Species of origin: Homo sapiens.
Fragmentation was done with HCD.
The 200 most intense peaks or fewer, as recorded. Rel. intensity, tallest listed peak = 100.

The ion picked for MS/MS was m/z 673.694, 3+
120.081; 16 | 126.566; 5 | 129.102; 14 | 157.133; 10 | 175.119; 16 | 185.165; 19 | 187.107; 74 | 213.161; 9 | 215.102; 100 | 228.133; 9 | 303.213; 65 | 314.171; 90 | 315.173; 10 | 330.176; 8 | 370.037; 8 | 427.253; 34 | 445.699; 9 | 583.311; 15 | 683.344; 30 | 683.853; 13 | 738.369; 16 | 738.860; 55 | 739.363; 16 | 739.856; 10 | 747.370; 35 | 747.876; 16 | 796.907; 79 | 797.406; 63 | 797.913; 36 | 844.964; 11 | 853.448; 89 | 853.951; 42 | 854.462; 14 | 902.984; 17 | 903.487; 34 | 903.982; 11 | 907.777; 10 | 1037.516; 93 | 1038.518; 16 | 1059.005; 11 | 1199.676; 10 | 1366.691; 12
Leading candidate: DVVIVQAEKPNFFNDKR
Est. probability: 0.99
Mods: none; Backbone bonds with an ion: 9 of 16; Observed mass: 2018.060 Da; Stretches of unproven order: D1-V2, A7-E8, P10-D15
Interpreted peaks: [(215.102, "b2"), (1037.516, "y8"), (314.171, "b3"), (853.448, "y14^2"), (796.907, "y13^2"), (187.107, "a2"), (303.213, "y2"), (797.406, "y13^2 isotope"), (738.860, "y12-17^2"), (853.951, "y14^2 isotope"), (797.913, "y13^2 2nd isotope"), (747.370, "y12^2"), (427.253, "b4"), (903.487, "y15^2 isotope"), (683.344, "y11^2"), (185.165, "internal VI-28"), (902.984, "y15^2"), (738.369, "y12-18^2"), (1038.518, "y8 isotope"), (175.119, "y1"), (120.081, "imm(F)"), (739.363, "y12-17^2 isotope"), (747.876, "y12^2 isotope"), (583.311, "y9^2"), (903.982, "y15^2 2nd isotope"), (315.173, "b3 isotope"), (228.133, "internal VQ"), (213.161, "internal VI")]